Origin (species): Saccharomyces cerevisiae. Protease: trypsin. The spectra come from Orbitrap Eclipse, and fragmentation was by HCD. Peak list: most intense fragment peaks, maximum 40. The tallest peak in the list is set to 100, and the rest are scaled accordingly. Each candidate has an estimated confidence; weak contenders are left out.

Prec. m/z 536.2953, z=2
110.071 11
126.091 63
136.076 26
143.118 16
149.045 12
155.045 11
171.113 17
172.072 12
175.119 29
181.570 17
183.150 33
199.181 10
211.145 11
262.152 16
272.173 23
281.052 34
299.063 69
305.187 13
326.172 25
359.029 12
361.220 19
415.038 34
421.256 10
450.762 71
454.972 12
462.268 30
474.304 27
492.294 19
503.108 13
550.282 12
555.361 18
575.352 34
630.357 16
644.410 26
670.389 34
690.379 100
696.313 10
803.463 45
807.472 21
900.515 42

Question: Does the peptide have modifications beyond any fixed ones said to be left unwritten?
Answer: Nope.

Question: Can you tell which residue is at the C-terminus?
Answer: Arginine, symbol R.

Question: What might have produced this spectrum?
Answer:
1. GNPLDLSSLR: confident

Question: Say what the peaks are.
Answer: y1 at 175.119, y4 at 462.268, y5 at 575.352, y6 at 690.379, y7 at 803.463, y8 at 900.515, y8++ at 450.762, b2 at 172.072, b2-NH3 at 155.045, internal-PLD at 326.172